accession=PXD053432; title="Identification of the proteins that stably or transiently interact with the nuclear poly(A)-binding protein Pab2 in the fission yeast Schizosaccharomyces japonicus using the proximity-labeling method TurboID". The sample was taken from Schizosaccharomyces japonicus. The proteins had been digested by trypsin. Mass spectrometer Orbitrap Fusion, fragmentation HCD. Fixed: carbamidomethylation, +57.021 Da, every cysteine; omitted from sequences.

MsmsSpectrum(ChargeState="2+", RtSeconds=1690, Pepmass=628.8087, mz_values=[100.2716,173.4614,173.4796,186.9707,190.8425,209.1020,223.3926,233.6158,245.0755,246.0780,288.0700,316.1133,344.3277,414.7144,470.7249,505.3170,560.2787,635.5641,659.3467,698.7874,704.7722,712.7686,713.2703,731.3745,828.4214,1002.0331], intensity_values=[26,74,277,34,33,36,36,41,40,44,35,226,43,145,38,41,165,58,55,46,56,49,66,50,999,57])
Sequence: EDALPGESSVPR, 0.90
Modifications: none
Molecular formula: C52H85N15O21
Calculated monoisotopic mass: 1255.6044 Da
Error: -1.3 ppm
Matched intensity: 53%
Bonds covered: 4 of 11
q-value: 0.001
From protein: Fungal protein (cpn1, B6JY19)
Measured neutral mass: 1255.603 Da
Explained peaks: {"y7": 731.37, "y8": 828.42, "y8^2": 414.71, "b2": 245.08, "b3": 316.11}